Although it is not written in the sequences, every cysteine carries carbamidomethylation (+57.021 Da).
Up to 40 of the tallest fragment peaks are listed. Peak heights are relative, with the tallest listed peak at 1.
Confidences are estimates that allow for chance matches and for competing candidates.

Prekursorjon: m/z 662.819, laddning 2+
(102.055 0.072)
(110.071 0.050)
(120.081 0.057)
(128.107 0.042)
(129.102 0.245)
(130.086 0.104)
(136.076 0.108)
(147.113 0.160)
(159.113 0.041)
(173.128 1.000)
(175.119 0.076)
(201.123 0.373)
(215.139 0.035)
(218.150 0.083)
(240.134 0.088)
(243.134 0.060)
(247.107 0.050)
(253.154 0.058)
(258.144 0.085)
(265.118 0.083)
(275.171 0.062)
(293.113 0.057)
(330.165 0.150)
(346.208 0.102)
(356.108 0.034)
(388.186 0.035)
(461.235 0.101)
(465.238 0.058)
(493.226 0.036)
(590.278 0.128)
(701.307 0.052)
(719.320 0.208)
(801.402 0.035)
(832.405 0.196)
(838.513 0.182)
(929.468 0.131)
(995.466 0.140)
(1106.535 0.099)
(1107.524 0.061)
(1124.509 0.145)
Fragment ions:
  147.113 y1 +K
  275.171 y2 +Q
  346.208 y3 +A
  461.235 y4 +D
  590.278 y5 +E
  719.320 y6 +E
  832.405 y7 +L
  995.466 y8 +Y
  1124.509 y9 +E
  201.123 b2 +SI
  330.165 b3 +E
  493.226 b4 +Y
  129.102 y1-H2O
  130.086 y1-NH3
  258.144 y2-NH3
  701.307 y6-H2O
  173.128 a2
  215.139 internal IE-CO
  243.134 internal IE
  265.118 internal EY-CO
  293.113 internal EY
  102.055 imm(E)
  136.076 imm(Y)
Ranking:
#1 SIEYLEEDAQK (99%)
Modified residues: none
Calculated monoisotopic mass: 1323.6194 Da
Share of listed intensity explained: 76%
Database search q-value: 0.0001
Protein match: E1A-binding protein p400 (EP400, Q96L91)
Residues: 2109-2119

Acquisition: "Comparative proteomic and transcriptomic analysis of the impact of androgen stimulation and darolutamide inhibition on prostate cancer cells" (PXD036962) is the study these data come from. The sample was prepared from Homo sapiens. VCaP cells lysed in 5% SDS, trypsin digestion (S-trap), high-pH reverse phase fractionation into 6 fractions, 2 h nanoLC-MS/MS on Q Exactive Plus, label-free quantification with MaxQuant. Conditions of this sample: strain: VCaP; material: prostate cancer cell line. The protein sample was treated with trypsin for digestion. Acquisition details: instrument Q Exactive Plus, fragmentation HCD.